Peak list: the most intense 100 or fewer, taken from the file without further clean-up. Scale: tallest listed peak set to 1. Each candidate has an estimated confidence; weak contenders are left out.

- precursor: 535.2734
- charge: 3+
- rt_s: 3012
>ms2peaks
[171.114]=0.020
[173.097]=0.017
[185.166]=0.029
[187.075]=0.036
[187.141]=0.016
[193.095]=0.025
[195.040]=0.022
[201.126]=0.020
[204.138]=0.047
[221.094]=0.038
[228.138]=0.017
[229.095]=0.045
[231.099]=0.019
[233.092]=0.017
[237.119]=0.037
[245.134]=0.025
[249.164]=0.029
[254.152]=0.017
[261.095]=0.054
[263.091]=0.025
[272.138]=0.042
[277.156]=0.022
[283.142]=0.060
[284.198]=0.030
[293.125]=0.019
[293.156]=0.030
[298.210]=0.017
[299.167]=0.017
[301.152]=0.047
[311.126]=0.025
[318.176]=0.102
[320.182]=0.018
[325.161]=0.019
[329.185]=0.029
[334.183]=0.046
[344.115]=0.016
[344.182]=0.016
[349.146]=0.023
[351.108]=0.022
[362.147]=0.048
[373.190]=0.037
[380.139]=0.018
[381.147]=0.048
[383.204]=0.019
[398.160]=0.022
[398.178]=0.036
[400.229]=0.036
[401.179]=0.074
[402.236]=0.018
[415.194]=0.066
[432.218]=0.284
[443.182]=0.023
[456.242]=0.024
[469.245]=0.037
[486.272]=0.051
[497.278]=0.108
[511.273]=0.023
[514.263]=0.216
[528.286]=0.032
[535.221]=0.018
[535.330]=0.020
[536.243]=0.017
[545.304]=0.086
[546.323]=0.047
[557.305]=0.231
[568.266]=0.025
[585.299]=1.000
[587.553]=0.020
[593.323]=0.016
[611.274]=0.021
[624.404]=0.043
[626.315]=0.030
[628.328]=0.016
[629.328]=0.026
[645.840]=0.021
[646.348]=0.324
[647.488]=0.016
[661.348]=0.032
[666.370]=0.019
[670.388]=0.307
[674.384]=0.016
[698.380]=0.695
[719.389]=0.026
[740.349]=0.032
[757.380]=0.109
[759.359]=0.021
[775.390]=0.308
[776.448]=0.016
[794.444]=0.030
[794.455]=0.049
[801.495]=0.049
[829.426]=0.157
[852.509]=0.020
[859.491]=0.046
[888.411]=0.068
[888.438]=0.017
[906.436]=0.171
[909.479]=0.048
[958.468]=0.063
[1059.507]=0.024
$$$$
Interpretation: RDEIAIMETINNGK
Assignment confidence: very strong, 99%
Next best: none close
Chemical formula: C66H114N20O24S | Monoisotopic mass: 1602.8036 Da | Error: -3.2 ppm | Cleavages seen: 11 of 13 | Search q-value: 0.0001 | Organism: Rattus norvegicus
Fragment matches: 585.299 (b5); 698.380 (b6); 646.348 (y6); 775.390 (y7); 670.388 (a6); 432.218 (y4); 557.305 (a5); 514.263 (b4); 906.436 (y8); 829.426 (b7); 757.380 (y7-H2O); 318.176 (y3); 545.304 (y5); 401.179 (b3); 415.194 (y4-NH3); 958.468 (b8); 204.138 (y2); 301.152 (y3-NH3); 229.095 (int. NN); 272.138 (b2); 373.190 (a3); 528.286 (y5-NH3); 293.156 (b5^2); 629.328 (y6-NH3); 568.266 (b5-NH3); 245.134 (int. IM); 1059.507 (b9); 231.099 (int. ET); 888.438 (y8-H2O); 298.210 (int. IAI); 344.182 (int. ETI); 593.323 (y11-H2O^2)

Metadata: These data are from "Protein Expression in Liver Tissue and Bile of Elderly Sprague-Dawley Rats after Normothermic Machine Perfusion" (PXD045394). Species sampled: Rattus norvegicus. Sample conditions: strain: Sprague-Dawley; material: liver tissue. For digestion, trypsin was used. What were the spectra measured on? impact II.